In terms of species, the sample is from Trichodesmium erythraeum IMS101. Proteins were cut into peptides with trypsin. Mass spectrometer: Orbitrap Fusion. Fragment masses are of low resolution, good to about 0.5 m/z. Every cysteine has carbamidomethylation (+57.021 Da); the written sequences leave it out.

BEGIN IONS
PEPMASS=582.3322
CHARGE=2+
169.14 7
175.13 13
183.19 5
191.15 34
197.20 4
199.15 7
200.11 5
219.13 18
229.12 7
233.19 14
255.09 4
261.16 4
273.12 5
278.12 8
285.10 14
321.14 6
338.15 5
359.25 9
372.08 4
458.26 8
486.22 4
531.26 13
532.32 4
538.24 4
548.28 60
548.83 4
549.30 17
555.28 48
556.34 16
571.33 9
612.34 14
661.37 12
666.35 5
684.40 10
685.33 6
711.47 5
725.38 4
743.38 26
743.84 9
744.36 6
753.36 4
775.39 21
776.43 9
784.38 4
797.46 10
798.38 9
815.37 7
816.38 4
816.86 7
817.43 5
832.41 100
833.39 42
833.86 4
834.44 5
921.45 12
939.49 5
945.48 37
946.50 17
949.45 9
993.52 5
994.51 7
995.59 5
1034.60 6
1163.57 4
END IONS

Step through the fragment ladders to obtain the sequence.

For precursor m/z 582.3322 and charge 2+: neutral mass 1162.650 Da.

y series read C-terminus first; origin at water plus a proton (19.018):
y1 175.13: +156.11 = R
y2 338.15: +163.02 = Y
y4 548.28: +210.13 = perhaps L/I + P (order unknown)
y5 661.37: +113.09 = L/I
y6 775.39: +114.02 = N
y7 832.41: +57.02 = G
y8 945.48: +113.07 = L/I
Intact peptide (MH+) less the final y ion: 218.18 = perhaps A + F, or A + M(+15.99), or M + S (order unknown)

From these steps alone: <218.18>LGNL<210.13>YR. L stands for leucine or isoleucine, which have the same mass.

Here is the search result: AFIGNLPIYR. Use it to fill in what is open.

218.18 Da is AF, whose residues add up to 218.106.
210.13 Da is PI, whose residues add up to 210.137.
Total: 1162.650 Da calculated, 1162.650 Da from the precursor.

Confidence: 0.99
Fragment ions:
y1: 175.13
a2: 191.15
b2: 219.13
y2-17: 321.14
y2: 338.15
b5-17: 486.22
y4-17: 531.26
y4-17 iso1: 532.32
y4: 548.28
y5: 661.37
y6: 775.39
y6 iso1: 776.43
y7-17: 815.37
y7-17 iso1: 816.38
y7: 832.41
y7 iso1: 833.39
y8: 945.48
y8 iso1: 946.50